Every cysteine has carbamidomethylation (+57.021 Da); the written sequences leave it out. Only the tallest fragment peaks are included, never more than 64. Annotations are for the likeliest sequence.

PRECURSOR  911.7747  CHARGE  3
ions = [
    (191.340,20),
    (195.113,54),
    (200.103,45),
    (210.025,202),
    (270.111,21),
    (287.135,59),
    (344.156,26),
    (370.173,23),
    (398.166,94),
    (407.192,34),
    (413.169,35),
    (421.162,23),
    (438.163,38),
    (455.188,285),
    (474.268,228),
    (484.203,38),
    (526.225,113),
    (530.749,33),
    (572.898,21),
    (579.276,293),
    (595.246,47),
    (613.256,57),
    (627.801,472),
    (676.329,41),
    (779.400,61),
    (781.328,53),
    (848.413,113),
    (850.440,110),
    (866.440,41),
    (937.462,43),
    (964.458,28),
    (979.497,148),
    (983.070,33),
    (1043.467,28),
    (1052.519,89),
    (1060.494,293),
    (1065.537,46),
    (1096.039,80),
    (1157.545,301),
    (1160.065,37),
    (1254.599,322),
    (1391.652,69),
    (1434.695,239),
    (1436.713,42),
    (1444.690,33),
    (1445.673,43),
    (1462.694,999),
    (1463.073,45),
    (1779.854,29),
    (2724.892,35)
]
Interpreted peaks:
m/z 195.11: int(PP)
m/z 200.10: int(AQ)
m/z 270.11: b3-NH3
m/z 287.14: b3
m/z 344.16: int(SAQG)
m/z 398.17: b4-NH3
m/z 407.19: int(PPPD)
m/z 413.17: int(PEEG)
m/z 455.19: b5-NH3
m/z 474.27: y4
m/z 484.20: int(PEEGA)
m/z 526.23: b6-NH3
m/z 530.75: y10^2
m/z 579.28: y11^2
m/z 613.26: b7-NH3
m/z 627.80: y12^2
m/z 676.33: y6
m/z 848.41: y8
m/z 979.50: b10-NH3
m/z 1043.47: y10-NH3
m/z 1052.52: y20^2
m/z 1060.49: y10
m/z 1096.04: y21^2
m/z 1157.55: y11
m/z 1160.07: y23^2
m/z 1254.60: y12
m/z 1391.65: b14-NH3
m/z 1462.69: b15-NH3
Hits: {"QSAQGASPLRPEEGAPPPDATSDERGL": 0.90}
PTMs: none
Formula: C113H181N35O44
Monoisotopic mass: 2732.3002 Da
Share of listed intensity explained: 78%
Backbone bonds with an ion: 10 of 26
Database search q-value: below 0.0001
Observed mass: 2732.302 Da

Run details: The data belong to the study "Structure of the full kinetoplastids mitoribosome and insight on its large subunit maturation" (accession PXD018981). Species in the dataset: Leishmania tarentolae and Trypanosoma cruzi cruzi. Cryo-EM study of mitoribosomes purified from the kinetoplastid parasites Leishmania tarentolae and Trypanosoma cruzi. Proteomics of the purified mitoribosome samples identifies their protein composition. The two species are analysed separately, without a treatment comparison. The proteins underwent trypsin digestion. Instrument = Q Exactive; fragmentation = HCD.